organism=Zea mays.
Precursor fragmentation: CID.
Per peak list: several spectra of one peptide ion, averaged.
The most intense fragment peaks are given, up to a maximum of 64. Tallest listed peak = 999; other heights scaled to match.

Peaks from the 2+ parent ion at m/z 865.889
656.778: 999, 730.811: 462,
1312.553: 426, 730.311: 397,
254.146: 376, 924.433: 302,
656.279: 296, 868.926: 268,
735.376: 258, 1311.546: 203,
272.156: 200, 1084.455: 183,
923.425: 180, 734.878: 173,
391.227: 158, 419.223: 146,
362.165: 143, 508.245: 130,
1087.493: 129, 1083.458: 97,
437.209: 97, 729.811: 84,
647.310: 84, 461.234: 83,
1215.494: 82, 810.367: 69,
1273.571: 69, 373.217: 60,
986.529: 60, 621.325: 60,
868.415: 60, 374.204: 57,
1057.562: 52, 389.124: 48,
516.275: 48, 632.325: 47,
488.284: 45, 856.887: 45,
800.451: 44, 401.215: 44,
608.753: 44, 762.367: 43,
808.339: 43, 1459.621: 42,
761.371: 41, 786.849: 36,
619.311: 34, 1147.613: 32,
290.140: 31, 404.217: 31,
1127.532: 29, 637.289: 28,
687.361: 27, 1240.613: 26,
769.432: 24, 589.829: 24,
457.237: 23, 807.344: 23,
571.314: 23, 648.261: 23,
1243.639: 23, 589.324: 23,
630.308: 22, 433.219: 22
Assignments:
* 254.146 = b3-H2O
* 272.156 = b3
* 290.140 = y2
* 389.124 = int(PMC[+57.0215])
* 391.227 = a4
* 401.215 = b4-H2O
* 419.223 = b4
* 437.209 = y3
* 488.284 = a5
* 508.245 = y4
* 516.275 = b5
* 619.311 = a6
* 621.325 = y5
* 647.310 = b6
* 648.261 = y11-NH3²⁺
* 656.778 = y11²⁺
* 730.311 = y12²⁺
* 730.811 = y12²⁺ 13C
* 786.849 = y13²⁺
* 807.344 = b7
* 856.887 = p-H2O²⁺
* 924.433 = y8
* 1084.455 = y9
* 1215.494 = y10
* 1312.553 = y11
* 1459.621 = y12
Interpretation: GTLFPMC[+57.0215]GMN[+0.9840]LAFDR, probability 0.99
Modified residues: carbamidomethylation on C7 and deamidation on N10
Molecular formula: C75H115N19O22S3
Monoisotopic mass: 1729.7626 Da
Share of listed intensity explained: 60%
Residues whose order the peaks leave open: G1-T2, G8-N10, D14-R15